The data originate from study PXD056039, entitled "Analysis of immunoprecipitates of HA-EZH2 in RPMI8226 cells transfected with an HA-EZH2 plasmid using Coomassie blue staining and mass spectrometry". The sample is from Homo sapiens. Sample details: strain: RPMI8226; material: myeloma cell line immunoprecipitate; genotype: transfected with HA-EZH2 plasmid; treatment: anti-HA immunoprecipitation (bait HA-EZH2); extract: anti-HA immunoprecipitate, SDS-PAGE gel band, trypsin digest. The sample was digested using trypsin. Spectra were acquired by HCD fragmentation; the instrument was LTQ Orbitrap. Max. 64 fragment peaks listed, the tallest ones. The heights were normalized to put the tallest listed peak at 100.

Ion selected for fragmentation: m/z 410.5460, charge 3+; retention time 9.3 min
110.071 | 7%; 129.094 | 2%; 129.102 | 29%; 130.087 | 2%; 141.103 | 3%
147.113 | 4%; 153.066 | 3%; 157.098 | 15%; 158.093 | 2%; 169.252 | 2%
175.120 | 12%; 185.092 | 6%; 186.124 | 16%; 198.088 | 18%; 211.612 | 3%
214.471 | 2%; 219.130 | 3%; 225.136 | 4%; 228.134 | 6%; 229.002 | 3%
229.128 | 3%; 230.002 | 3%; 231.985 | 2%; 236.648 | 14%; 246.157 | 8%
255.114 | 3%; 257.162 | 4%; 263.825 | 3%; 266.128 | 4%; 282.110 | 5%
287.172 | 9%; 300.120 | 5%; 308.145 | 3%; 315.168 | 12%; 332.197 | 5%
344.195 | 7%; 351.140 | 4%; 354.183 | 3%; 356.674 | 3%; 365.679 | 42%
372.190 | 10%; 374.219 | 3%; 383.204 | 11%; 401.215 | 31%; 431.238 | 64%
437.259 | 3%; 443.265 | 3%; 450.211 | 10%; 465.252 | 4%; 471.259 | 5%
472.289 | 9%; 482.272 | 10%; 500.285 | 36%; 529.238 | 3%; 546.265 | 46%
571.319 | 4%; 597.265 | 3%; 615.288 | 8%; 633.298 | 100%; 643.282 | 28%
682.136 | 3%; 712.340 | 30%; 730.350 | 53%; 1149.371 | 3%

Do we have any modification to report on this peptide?
No.

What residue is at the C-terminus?
Arginine (R).

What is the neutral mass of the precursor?
With 1.00728 as the proton mass, (m/z − 1.00728) × 3 = 1228.616 Da.

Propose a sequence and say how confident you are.
GKGSAVPSDGQAR
Certainty: 99%

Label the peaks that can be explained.
PS-CO internal (157.098) | y1-NH3+ (158.093) | y1+ (175.120) | PS internal (185.092) | b2+ (186.124) | b3-H2O+ (225.136) | y2-NH3+ (229.128) | y2+ (246.157) | PSD-H2O internal (282.110) | PSD internal (300.120) | y6-H2O++ (308.145) | GSAV internal (315.168) | KGSA internal (344.195) | y7-H2O++ (356.674) | y7++ (365.679) | y3+ (374.219) | b5-H2O+ (383.204) | b5+ (401.215) | y4+ (431.238) | a6+ (472.289) | b6-H2O+ (482.272) | b6+ (500.285) | y5-NH3+ (529.238) | y5+ (546.265) | y6-H2O+ (615.288) | y6+ (633.298) | y7-H2O+ (712.340) | y7+ (730.350)

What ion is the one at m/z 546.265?
At m/z 546.265 the ion is y5+, which denotes the last 5 residues (DGQAR), charge 1+.

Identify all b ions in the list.
b2, b5 and b6.

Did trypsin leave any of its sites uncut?
The number of missed sites is 1: after K2.

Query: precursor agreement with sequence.
The calculated m/z equals 410.5459; accordingly, the error equals +0.1 ppm.